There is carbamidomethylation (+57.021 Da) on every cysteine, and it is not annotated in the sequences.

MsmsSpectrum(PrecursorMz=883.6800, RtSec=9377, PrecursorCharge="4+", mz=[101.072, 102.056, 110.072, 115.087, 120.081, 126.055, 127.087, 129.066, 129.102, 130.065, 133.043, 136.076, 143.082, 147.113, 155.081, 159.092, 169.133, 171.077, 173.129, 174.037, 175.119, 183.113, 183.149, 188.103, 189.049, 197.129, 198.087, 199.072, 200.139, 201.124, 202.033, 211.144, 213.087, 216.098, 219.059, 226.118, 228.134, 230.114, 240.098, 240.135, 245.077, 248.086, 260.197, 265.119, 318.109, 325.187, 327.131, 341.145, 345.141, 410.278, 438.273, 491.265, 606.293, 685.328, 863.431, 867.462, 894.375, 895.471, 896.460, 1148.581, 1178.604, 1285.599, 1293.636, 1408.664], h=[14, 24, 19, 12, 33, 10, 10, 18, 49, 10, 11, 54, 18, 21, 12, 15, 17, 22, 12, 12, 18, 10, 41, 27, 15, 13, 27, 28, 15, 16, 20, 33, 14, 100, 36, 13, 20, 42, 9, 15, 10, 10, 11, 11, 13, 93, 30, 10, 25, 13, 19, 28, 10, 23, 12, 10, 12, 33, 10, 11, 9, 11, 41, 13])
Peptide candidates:
* NTEYPLNLPVEDIQKRPDQTWVQCDACLK selected as M+1 (65%)
* NTEYPLN[Deamidated]LPVEDIQKRPDQTWVQCDACLK (25%)
Species: Homo sapiens; Neutral mass: 3530.691 Da (M+1 peak)
Assigned peaks for the leading candidate: 101.07: imm(Q); 102.06: imm(E); 129.10: y1-H2O; 133.04: imm(C(cam)); 136.08: imm(Y); 147.11: y1; 159.09: imm(W); 188.10: a2; 198.09: b2-H2O; 199.07: b2-NH3; 216.10: b2; 260.20: y2; 325.19: internal-PLN; 327.13: b3-H2O; 341.15: internal-PDQ; 345.14: b3; 438.27: internal-PLNL; 491.27: y4; 606.29: y5; 894.38: y7; 1293.64: y21++

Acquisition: Species: Homo sapiens. The sample: material: peripheral blood mononuclear cells; treatment: inflammatory stimulation plus dexamethasone; extract: nuclear proteins; method: Q Exactive LC-MS/MS. Digestion: trypsin. Ions fragmented via HCD.